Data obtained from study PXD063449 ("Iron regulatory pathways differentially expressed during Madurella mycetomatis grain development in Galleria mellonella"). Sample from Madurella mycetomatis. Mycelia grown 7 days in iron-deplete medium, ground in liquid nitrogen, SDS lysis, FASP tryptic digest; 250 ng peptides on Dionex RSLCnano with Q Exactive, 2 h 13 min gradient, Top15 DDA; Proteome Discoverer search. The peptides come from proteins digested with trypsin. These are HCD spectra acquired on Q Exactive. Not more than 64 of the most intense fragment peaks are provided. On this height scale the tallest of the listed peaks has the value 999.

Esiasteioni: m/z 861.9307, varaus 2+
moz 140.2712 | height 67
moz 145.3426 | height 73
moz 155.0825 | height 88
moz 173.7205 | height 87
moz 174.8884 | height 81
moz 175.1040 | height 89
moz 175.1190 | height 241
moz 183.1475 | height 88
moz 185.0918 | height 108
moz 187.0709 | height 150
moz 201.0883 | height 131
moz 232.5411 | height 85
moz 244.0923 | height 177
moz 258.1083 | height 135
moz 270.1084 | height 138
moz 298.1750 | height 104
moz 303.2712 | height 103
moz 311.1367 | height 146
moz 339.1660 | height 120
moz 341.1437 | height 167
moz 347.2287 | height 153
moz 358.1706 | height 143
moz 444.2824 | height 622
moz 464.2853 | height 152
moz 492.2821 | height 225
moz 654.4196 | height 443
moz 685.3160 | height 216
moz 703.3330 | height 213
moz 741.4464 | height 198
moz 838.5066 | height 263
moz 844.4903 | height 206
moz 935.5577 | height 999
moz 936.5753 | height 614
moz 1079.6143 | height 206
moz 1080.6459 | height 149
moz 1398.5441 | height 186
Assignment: AGEGAEEGSPPSPLPSLK
Conf.: fairly high
Modified residues: none
Elemental formula: C74H119N19O28
Bonds covered: 8 of 17
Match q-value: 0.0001
Source protein: Nucleoporin NUP82 (MMYC01_209799, A0A175VPS7)
Organism: Madurella mycetomatis
Measured neutral mass: 1721.847 Da
Residues the ladder does not order: A1-E3, G4-E7, G8-S9, P13-L14, S16-K18
Assigned peaks:
347.2287	y3
444.2824	y4
654.4196	y6
741.4464	y7
838.5066	y8
935.5577	y9
1079.6143	y11
258.1083	b3
185.0918	internal SP
187.0709	internal GE
201.0883	internal AE
244.0923	internal GEG
298.1750	internal SPL
339.1660	internal GSPP
492.2821	internal PPSPL